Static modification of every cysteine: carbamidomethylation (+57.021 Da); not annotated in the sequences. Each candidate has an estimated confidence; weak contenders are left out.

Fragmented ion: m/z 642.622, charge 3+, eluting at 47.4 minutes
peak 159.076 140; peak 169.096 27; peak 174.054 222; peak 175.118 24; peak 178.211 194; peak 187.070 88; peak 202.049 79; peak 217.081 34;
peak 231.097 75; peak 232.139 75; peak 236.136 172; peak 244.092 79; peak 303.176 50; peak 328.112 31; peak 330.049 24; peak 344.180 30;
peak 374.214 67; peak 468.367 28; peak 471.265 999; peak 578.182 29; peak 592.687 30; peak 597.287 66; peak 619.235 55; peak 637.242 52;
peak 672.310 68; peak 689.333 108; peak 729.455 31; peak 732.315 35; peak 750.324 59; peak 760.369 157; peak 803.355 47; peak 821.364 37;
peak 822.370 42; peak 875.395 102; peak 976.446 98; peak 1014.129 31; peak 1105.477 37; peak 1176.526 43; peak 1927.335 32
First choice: DAGYTELAETDAW[Dioxidation]PAAGR, 0.90
Modifications: dioxidation on W13
Molecular formula: C82H120N22O32
Calculated mass: 1924.8439 Da
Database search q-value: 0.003
From protein: Probable M18 family aminopeptidase 2 (apeB, I7FLC6)
Residues: 31-48
Organism: Mycolicibacterium smegmatis
Precursor neutral mass: 1924.844 Da
Order not shown by the fragments: D1-A2, Y4-E6
Ion assignments: a2 at 159.08, internal PA at 169.10, y1 at 175.12, b2 at 187.07, internal TD at 217.08, internal TE at 231.10, y2 at 232.14, y5^2+ at 236.14, b3 at 244.09, y3 at 303.18, internal TEL at 344.18, y4 at 374.21, y5 at 471.27, b6-H2O at 619.24, b6 at 637.24, y6-NH3 at 672.31, y6 at 689.33, b7-H2O at 732.32, b7 at 750.32, y7 at 760.37, b8-H2O at 803.36, b8 at 821.36, y8 at 875.40, y9 at 976.45, y10 at 1105.48, y11 at 1176.53

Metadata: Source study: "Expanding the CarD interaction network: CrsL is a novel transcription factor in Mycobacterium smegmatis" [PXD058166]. Sample organism: Mycolicibacterium smegmatis. The sample: material: cells; genotype: ApeB-FLAG; treatment: anhydrotetracycline induction; dose: 10 ng/mL anhydrotetracycline; time: exponential phase (6 h); medium: Middlebrook 7H9 with 0.2% glycerol and 0.05% Tween 80; extract: anti-FLAG immunoprecipitation eluate. Enzymatic digestion was performed using trypsin. Fragmentation by HCD; spectra measured on Orbitrap Fusion Lumos.